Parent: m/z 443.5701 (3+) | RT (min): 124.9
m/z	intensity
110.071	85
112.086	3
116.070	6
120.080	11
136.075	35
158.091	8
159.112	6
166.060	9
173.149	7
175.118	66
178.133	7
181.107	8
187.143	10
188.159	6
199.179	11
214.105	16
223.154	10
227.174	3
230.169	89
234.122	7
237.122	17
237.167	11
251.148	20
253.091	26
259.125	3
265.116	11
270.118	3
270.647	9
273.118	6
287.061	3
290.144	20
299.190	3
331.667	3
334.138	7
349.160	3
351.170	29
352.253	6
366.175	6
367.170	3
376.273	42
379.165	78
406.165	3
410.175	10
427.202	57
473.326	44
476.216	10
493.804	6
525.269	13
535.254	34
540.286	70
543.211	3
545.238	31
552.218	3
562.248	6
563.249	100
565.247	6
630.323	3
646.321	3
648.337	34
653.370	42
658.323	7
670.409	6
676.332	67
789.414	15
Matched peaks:
| m/z | ion |
|---|---|
| 175.12 | y1 |
| 290.14 | y2 |
| 427.20 | y3 |
| 214.11 | y3^2 |
| 540.29 | y4 |
| 270.65 | y4^2 |
| 653.37 | y5 |
| 379.17 | b1 |
| 476.22 | b2 |
| 563.25 | b3 |
| 676.33 | b4 |
| 789.41 | b5 |
| 158.09 | y1-NH3 |
| 273.12 | y2-NH3 |
| 410.18 | y3-NH3 |
| 545.24 | b3-H2O |
| 658.32 | b4-H2O |
| 351.17 | a1 |
| 535.25 | a3 |
| 648.34 | a4 |
| 199.18 | int. II-CO |
| 223.15 | int. LH-CO |
| 227.17 | int. II |
| 251.15 | int. LH |
| 253.09 | int. HD |
| 366.18 | int. LHD |
| 110.07 | immonium H |
| 112.09 | immonium R-NH3 |
| 230.17 | whole tag |
Best hit: (tmt)-C(mmts)PSIILHDR
Confidence: 99%
PTMs: a TMT 6/10/11-plex tag on the N-terminus and methylthio (MMTS) blocking on C1; Molecular formula: C54[13C]4H98N15[15N]O15S2; Theoretical neutral mass: 1327.6944 Da; Precursor error: -4.4 ppm; Cleavages seen: 8 of 8; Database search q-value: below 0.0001; Stretches of unproven order: none

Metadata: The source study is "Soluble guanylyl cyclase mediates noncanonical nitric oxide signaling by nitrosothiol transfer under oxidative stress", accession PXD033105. Species listed for the study: Mus musculus and Rattus norvegicus. Proteins were cut into peptides with trypsin. The mass spectrometer used for acquisition was Q Exactive HF.